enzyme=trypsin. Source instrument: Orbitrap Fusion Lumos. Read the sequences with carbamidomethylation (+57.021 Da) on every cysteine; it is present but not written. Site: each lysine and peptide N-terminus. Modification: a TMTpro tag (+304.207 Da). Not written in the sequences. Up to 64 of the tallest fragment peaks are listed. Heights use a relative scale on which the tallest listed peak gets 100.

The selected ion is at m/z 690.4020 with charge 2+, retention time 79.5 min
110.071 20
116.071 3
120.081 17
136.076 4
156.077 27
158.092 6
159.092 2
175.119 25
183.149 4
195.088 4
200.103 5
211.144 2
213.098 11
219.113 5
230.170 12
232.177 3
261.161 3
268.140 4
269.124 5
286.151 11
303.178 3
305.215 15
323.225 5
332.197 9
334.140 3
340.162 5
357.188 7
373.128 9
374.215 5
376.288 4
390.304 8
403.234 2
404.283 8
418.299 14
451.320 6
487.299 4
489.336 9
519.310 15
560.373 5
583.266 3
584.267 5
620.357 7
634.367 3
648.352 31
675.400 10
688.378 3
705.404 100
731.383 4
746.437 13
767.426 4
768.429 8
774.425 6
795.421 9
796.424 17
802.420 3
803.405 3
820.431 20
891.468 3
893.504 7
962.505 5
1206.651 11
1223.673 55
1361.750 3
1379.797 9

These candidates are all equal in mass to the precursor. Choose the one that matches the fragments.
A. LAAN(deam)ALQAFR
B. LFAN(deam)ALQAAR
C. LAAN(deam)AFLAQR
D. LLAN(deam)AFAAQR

Answer: C
Matched b and y ions per candidate: 11 for A, 3 for B, 15 for C and 5 for D.

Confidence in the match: 99%
Fragment ions:
705.404 y6
175.119 y1
820.431 y7
120.081 imm F
305.215 intact tag
418.299 b1
746.437 b5
286.151 y2-NH3
675.400 b4
332.197 internal AFL
489.336 b2
1379.797 prec
390.304 a1
357.188 y3-NH3
893.504 b6
158.092 y1-NH3
200.103 internal AQ
962.505 y9
374.215 y3
560.373 b3
219.113 internal AF
487.299 y4
803.405 y7-NH3
634.367 y5
334.140 internal N(deam)AF
891.468 y8
688.378 y6-NH3
261.161 internal FL
303.178 y2
403.234 internal AFLA